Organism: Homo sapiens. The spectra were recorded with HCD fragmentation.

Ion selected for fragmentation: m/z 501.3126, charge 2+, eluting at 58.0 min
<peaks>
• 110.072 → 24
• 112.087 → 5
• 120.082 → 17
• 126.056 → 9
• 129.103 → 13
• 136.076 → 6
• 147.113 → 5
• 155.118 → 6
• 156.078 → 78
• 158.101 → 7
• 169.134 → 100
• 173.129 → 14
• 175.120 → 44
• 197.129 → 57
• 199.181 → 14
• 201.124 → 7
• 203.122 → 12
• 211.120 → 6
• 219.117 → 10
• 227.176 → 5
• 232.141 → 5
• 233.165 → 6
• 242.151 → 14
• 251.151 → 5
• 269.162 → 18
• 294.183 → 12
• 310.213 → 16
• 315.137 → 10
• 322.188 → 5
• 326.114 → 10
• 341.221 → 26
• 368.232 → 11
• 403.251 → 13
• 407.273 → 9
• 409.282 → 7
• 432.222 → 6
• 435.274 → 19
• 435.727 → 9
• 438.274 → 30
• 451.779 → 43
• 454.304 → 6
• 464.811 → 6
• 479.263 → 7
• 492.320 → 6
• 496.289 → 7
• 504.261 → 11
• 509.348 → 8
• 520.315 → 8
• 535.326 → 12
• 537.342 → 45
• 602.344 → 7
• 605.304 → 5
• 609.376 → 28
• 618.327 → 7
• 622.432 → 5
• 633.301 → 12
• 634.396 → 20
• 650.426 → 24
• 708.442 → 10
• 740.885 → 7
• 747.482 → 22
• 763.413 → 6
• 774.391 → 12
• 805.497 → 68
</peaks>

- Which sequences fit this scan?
  VPPVLQVLH [99%]

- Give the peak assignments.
  110.072 = imm H, 156.078 = y1, 169.134 = a2, 197.129 = b2, 242.151 = internal LQ, 251.151 = y2-H2O, 269.162 = y2, 294.183 = b3, 310.213 = internal PVL, 341.221 = internal VLQ, 368.232 = y3, 403.251 = y7²⁺, 438.274 = internal PVLQ, 451.779 = y8²⁺, 454.304 = internal LQVL, 479.263 = y4-NH3, 496.289 = y4, 535.326 = internal PPVLQ, 537.342 = internal PVLQV, 609.376 = y5, 634.396 = b6, 650.426 = internal PVLQVL, 708.442 = y6, 805.497 = y7